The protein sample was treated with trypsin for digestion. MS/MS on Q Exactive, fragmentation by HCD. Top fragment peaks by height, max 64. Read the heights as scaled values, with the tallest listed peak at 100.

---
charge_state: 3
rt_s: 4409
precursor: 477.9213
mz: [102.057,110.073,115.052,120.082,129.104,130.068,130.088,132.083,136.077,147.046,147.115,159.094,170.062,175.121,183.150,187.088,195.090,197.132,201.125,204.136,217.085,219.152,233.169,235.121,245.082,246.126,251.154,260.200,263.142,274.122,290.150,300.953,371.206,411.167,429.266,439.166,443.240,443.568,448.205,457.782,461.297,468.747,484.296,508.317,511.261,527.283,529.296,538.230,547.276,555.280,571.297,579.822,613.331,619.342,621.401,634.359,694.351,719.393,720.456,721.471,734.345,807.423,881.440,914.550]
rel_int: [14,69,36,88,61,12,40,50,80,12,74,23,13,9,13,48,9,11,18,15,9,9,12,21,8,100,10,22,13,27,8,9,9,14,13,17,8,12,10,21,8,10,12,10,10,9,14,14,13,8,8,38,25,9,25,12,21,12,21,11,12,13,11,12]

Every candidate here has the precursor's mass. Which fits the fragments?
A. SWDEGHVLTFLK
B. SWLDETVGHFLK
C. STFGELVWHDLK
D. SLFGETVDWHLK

SWDEGHVLTFLK, listed as A.

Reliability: almost certain, 99%
Explained peaks:
ion	m/z
immonium E	102.057
immonium H	110.073
immonium F	120.082
y1-H2O	129.104
y1-NH3	130.088
y1	147.115
immonium W	159.094
internal-GH	195.090
y3++	204.136
a2	246.126
y2	260.200
b2	274.122
y7++	429.266
y8++	457.782
y4	508.317
y10-NH3++	571.297
y10++	579.822
y5	621.401
y6	720.456
y8	914.550